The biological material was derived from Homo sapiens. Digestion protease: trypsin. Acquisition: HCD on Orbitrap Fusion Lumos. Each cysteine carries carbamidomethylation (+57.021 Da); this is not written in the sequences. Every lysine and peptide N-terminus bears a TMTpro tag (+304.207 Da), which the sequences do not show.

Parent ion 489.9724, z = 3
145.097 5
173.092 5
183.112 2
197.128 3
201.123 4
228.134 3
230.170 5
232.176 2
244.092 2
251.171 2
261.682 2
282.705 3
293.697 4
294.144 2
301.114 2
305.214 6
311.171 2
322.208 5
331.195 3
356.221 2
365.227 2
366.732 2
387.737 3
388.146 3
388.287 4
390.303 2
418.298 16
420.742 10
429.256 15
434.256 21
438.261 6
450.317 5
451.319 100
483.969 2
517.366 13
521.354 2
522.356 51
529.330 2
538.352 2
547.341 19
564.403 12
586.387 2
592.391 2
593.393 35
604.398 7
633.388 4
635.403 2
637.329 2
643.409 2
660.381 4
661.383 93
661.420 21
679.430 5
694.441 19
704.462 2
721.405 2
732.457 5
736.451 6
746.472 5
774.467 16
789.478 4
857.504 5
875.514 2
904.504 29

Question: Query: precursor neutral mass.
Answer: That works out to 1466.895 Da: (m/z − 1.00728) × 3.

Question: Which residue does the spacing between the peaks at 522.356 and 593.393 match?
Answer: The step is 71.037; alanine (A) has residue mass 71.037 and matches it.

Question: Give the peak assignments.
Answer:
451.319: y(1) +K
522.356: y(2) +A
261.682: y(2)^2
593.393: y(3) +A
694.441: y(4) +T
434.256: b(1) +E
547.341: b(2) +L
661.383: b(3) +N
774.467: b(4) +I
875.514: b(5) +T
529.330: b(2)-18
857.504: b(5)-18
633.388: a(3)
746.472: a(4)
483.969: parent-18^3
145.097: TA-28 internal
173.092: TA internal
228.134: LN internal
305.214: cleaved tag

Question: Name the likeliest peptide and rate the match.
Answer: ELNITAAK
Posterior probability: 99%
Alternatives: n/a

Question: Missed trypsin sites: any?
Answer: No site was missed.

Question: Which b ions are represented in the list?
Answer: b1, b2, b3, b4 and b5.

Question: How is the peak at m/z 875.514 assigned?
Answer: m/z 875.514 is b(5): the first 5 residues (ELNIT), charge 1+.